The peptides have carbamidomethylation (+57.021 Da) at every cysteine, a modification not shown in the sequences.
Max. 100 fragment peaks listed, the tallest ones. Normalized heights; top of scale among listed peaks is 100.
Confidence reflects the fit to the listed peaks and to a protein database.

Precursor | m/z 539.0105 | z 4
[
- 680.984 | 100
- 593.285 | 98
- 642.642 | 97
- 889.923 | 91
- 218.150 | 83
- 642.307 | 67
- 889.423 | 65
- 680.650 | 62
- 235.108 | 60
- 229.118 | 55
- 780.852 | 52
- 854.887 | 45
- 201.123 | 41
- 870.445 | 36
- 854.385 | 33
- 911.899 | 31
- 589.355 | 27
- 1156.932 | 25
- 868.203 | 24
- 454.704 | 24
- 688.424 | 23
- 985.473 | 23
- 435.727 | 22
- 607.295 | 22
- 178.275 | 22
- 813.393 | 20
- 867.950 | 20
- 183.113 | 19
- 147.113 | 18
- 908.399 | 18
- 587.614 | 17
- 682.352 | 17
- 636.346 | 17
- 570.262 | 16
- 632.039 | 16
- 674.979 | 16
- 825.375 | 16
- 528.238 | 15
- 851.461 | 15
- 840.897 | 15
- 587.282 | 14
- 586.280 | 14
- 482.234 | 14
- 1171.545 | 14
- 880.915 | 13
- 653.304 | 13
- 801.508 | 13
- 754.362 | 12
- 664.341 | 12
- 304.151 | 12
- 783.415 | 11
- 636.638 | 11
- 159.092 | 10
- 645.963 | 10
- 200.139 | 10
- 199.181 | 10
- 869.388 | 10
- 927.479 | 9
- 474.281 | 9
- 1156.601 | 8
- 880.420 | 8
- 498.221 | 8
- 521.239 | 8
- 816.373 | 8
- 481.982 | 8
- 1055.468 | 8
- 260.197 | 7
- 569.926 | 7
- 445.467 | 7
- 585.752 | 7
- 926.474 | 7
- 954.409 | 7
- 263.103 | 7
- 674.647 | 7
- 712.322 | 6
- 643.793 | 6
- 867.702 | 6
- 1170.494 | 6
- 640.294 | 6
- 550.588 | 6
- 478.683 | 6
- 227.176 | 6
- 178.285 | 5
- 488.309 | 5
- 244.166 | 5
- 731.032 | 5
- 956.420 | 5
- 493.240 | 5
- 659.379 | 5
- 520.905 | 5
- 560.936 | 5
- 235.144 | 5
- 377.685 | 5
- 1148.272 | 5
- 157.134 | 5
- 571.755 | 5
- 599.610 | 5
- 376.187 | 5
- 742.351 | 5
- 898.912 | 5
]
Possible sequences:
1. IDFPTRHDWDSFFRDAK 99%
Modifications: none
Molecular formula: C99H137N27O28
Intensity explained: 54%
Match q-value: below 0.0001
Measured neutral mass: 2152.013 Da
Stretches of unproven order: T5-R6, F13-D15
Annotated peaks: y1 at 147.11 | y2 at 218.15 | y5 at 636.35 | y6 at 783.42 | y7 at 870.45 | y7++ at 435.73 | y8 at 985.47 | y8++ at 493.24 | y9 at 1171.55 | y9++ at 586.28 | y10++ at 643.79 | y11++ at 712.32 | y13++ at 840.90 | y13+++ at 560.94 | y14++ at 889.42 | y14+++ at 593.29 | y15+++ at 642.31 | y15++++ at 481.98 | y16+++ at 680.65 | b2 at 229.12 | b3 at 376.19 | b15+++ at 645.96 | y2-H2O at 200.14 | y14-H2O++ at 880.42 | y14-NH3++ at 880.92 | a2 at 201.12 | internal PTRHD at 607.30 | immonium W at 159.09 | y15++++ isotope at 482.23 | y15+++ isotope at 642.64 | y16+++ isotope at 680.98 | y14++ isotope at 889.92

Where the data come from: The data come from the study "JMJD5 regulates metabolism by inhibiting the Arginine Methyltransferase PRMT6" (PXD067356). The study covers Homo sapiens and Mus musculus. Sample details: genotype: JMJD5 catalytically dead mutant. The protease used was trypsin. Instrument: Orbitrap Fusion Lumos (fragmentation by HCD).